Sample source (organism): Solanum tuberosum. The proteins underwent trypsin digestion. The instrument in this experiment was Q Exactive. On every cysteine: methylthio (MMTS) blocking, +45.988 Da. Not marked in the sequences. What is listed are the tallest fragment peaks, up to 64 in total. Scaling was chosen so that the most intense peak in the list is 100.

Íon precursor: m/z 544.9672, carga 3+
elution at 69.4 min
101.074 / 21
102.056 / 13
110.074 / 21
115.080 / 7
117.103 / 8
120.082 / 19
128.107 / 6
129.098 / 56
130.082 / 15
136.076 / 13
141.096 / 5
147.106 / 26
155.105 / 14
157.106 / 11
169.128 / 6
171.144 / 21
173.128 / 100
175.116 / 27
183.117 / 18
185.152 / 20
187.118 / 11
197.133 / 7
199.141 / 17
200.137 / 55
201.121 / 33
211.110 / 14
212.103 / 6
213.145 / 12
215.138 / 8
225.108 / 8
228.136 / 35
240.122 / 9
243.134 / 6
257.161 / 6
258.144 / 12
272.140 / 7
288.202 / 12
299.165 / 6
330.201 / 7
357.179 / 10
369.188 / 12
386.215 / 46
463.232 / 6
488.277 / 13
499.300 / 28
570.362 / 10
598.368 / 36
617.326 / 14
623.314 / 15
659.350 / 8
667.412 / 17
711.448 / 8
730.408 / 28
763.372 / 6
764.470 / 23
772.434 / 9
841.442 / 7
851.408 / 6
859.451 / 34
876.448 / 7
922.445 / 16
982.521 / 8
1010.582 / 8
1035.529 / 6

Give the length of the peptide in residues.
Number of residues: 15.

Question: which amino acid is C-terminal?
Arginine (R)

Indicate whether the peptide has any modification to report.
No reportable modification.

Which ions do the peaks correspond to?
102.056	imm E
175.116	y1
199.141	b2
369.188	y3-NH3
386.215	y3
499.300	y4
598.368	y5
623.314	b6
711.448	y6
851.408	b8
922.445	b9
1010.582	y9
1035.529	b10

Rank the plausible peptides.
{"VVEAHSPMAIVIPNR": "secure, 99%"}